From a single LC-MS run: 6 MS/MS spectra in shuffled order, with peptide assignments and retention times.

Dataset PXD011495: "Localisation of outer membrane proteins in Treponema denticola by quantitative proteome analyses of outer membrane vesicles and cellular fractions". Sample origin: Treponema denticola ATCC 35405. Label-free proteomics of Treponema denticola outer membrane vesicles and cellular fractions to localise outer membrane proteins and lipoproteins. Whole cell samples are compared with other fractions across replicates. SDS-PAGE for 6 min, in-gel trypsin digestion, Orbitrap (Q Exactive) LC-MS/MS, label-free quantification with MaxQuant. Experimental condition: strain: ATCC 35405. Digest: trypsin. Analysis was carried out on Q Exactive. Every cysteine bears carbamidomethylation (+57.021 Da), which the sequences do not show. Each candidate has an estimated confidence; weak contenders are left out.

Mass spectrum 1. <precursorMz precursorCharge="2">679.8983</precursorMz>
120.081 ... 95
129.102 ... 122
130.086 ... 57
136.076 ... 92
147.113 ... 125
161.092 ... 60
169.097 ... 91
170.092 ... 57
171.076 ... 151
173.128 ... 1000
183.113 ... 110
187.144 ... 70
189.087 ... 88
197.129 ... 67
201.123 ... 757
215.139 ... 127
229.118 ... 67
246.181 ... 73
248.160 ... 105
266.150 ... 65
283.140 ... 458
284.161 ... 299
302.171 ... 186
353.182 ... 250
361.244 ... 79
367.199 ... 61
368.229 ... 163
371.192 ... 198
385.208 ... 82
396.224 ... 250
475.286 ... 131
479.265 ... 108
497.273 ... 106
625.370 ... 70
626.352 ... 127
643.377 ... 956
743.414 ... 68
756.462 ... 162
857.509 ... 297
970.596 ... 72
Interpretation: SLTSITLPANLTK
Confidence in the match: 99%
Not ruled out: n/a
Assigned peaks:
a2: 173.128
y6: 643.377
b2: 201.123
internal PAN: 283.140
b3-H2O: 284.161
y8: 857.509
internal LPAN: 396.224
b4-H2O: 371.192
b3: 302.171
y7: 756.462
internal TS-H2O: 171.076
y4: 475.286
internal LT: 215.139
y6-NH3: 626.352
y1: 147.113
y1-H2O: 129.102
b2-H2O: 183.113
internal PANLT: 497.273
y2: 248.160
internal PA: 169.097
internal TS: 189.087
y3: 361.244
y9: 970.596
y6-H2O: 625.370
internal LT-CO: 187.144
internal LT-H2O: 197.129
internal TS-CO: 161.092
y1-NH3: 130.086
RT (min): 71.9

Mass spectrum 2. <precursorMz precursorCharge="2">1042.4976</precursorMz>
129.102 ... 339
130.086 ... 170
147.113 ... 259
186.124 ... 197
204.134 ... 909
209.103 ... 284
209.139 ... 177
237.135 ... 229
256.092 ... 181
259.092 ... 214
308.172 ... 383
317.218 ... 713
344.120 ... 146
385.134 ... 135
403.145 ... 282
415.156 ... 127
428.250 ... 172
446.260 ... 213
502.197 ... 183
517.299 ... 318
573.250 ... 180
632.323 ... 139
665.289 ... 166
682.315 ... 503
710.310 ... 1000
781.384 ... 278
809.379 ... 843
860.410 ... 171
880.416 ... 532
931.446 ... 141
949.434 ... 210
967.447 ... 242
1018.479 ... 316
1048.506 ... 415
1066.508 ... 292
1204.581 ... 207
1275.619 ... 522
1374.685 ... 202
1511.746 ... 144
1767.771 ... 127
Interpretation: GSEEVAHVASVSANNDAEIGK
Confidence in the match: 99%
Not ruled out: n/a
Assigned peaks:
b7: 710.310
y2: 204.134
b8: 809.379
y3: 317.218
b9: 880.416
y13: 1275.619
a7: 682.315
b11-H2O: 1048.506
internal VAH: 308.172
y1-H2O: 129.102
y5: 517.299
y10: 1018.479
b11: 1066.508
internal AH: 209.103
b4: 403.145
a8: 781.384
y1: 147.113
b10: 967.447
internal HV: 237.135
internal EE: 259.092
y4: 446.260
b10-H2O: 949.434
y12: 1204.581
y14: 1374.685
y2-H2O: 186.124
b3-H2O: 256.092
b6: 573.250
internal HV-CO: 209.139
y4-H2O: 428.250
y8: 860.410
y1-NH3: 130.086
internal NND: 344.120
y15: 1511.746
y9: 931.446
y6: 632.323
b4-H2O: 385.134
b18: 1767.771
internal ANND: 415.156
RT (min): 42.3

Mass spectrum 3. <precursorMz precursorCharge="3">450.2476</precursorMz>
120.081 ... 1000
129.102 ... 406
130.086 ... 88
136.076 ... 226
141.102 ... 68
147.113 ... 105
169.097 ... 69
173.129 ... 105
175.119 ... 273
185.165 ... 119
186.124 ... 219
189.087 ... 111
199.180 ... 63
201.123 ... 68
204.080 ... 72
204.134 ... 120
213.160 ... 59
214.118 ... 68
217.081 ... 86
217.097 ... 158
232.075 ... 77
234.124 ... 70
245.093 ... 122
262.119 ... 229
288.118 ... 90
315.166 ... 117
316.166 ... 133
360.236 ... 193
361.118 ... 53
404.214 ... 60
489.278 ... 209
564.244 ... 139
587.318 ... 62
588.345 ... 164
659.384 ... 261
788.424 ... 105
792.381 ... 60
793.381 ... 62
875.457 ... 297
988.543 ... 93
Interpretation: FNVLSEAVEGKR
Confidence in the match: 99%
Not ruled out: n/a
Assigned peaks:
immonium F: 120.081
y8: 875.457
y1: 175.119
y6: 659.384
b2: 262.119
internal GK: 186.124
y4: 489.278
y3: 360.236
y5: 588.345
b2-NH3: 245.093
internal VL-CO: 185.165
internal EGK: 315.166
internal SE-CO: 189.087
y7: 788.424
internal LS-CO: 173.129
y9: 988.543
internal SEA: 288.118
internal SE: 217.081
a2: 234.124
internal NV: 214.118
internal LS: 201.123
internal VL: 213.160
RT (min): 52.7

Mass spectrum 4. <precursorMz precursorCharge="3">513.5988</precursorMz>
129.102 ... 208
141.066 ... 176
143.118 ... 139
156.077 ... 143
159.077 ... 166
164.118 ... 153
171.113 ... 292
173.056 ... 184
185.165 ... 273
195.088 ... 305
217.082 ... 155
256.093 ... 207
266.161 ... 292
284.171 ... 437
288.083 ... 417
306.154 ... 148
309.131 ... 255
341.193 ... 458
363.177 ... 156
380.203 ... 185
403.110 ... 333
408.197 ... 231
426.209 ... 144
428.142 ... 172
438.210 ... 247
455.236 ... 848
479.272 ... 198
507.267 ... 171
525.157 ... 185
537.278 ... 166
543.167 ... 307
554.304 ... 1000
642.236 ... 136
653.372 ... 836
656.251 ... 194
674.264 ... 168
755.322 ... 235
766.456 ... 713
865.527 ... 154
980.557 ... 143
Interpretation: IGTDGDDVLVVNGHK
Confidence in the match: 99%
Not ruled out: n/a
Assigned peaks:
y5: 554.304
y4: 455.236
y6: 653.372
y7: 766.456
y3: 341.193
y2: 284.171
internal DGD: 288.083
internal DGDD: 403.110
internal GH: 195.088
y2-H2O: 266.161
b2: 171.113
internal NGH: 309.131
y4-NH3: 438.210
b8-H2O: 755.322
internal VNGH: 408.197
y1-H2O: 129.102
b7-H2O: 656.251
internal DG: 173.056
internal GT-H2O: 141.066
b7: 674.264
internal GT: 159.077
y5-NH3: 537.278
internal TD: 217.082
y8: 865.527
y9: 980.557
a2: 143.118
RT (min): 45.7

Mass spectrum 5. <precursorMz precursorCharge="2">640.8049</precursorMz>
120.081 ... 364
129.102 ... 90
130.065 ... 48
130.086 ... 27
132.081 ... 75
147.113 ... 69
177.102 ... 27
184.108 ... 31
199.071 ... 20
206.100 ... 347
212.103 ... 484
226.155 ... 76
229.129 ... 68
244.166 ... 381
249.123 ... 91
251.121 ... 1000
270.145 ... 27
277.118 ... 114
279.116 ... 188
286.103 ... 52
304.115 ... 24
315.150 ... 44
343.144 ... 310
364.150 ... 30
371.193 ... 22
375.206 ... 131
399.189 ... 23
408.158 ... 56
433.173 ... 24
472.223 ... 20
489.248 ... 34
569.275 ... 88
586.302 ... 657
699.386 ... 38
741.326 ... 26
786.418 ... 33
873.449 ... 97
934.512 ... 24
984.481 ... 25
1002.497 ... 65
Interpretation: MFESSIPNMPK
Confidence in the match: 99%
Not ruled out: n/a
Assigned peaks:
a2: 251.121
y5: 586.302
internal PN: 212.103
y2: 244.166
immonium F: 120.081
internal PNM: 343.144
b2: 279.116
y3: 375.206
internal FE: 277.118
y8: 873.449
internal FE-CO: 249.123
y1-H2O: 129.102
y5-NH3: 569.275
y2-H2O: 226.155
y1: 147.113
y9: 1002.497
b3: 408.158
internal ESS-H2O: 286.103
y6: 699.386
y4: 489.248
y7: 786.418
internal PN-CO: 184.108
internal FES: 364.150
y1-NH3: 130.086
y9-H2O: 984.481
internal ESS: 304.115
y4-NH3: 472.223
RT (min): 60.6

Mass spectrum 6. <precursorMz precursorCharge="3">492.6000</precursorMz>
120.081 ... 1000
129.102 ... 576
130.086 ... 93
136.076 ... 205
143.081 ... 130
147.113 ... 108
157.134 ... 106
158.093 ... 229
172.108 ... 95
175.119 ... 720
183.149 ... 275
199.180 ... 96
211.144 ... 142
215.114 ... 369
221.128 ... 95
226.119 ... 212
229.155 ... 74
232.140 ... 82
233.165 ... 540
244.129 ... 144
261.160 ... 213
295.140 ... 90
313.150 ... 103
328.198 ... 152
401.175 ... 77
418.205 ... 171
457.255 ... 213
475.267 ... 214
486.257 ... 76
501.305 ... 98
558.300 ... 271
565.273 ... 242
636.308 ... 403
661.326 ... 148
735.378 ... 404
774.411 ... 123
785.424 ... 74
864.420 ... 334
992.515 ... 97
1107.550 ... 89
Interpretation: AAILDKEVAFNER
Confidence in the match: 99%
Not ruled out: n/a
Assigned peaks:
immonium F: 120.081
y1: 175.119
y6: 735.378
y5: 636.308
y7: 864.420
y4: 565.273
y1-NH3: 158.093
y3: 418.205
internal DK: 244.129
b2: 143.081
y8: 992.515
y9: 1107.550
y3-NH3: 401.175
internal LDKE: 486.257
RT (min): 51.0